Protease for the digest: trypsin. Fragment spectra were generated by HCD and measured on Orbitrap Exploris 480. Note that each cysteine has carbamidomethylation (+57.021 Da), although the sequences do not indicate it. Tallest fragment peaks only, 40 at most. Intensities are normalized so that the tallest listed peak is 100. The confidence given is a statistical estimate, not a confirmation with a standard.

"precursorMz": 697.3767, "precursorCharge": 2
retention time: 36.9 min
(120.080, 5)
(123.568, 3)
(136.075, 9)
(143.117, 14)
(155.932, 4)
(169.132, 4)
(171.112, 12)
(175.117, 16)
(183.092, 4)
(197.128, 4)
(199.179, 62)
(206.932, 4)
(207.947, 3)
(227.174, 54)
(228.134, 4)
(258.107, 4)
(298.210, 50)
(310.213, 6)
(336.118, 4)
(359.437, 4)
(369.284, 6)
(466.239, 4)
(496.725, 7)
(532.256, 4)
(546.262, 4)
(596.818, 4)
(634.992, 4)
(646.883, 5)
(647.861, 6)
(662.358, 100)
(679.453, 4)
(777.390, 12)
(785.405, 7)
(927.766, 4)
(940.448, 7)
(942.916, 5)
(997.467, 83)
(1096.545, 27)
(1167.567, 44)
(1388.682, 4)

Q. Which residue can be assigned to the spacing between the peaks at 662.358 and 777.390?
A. With a residue mass of 115.027, aspartate (D) matches the gap of 115.032.

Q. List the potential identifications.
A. LIAVGYDPVYGAR
Probability correct: 99%
Other contenders: -

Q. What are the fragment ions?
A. 136.075 -> imm(Y) | 143.117 -> int. AV-CO | 169.132 -> int. PV-CO | 171.112 -> int. AV | 175.117 -> y1 | 197.128 -> int. PV | 199.179 -> a2 | 227.174 -> b2 | 228.134 -> int. AVG | 298.210 -> b3 | 336.118 -> int. GYD | 466.239 -> y4 | 662.358 -> y6 | 777.390 -> y7 | 940.448 -> y8 | 997.467 -> y9 | 1096.545 -> y10 | 1167.567 -> y11

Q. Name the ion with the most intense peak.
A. mz=662.358; ion=y6; description=the last 6 residues (PVYGAR), charge 1+

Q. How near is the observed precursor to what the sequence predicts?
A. The theoretical m/z is 697.3774, which gives an error of -0.9 ppm.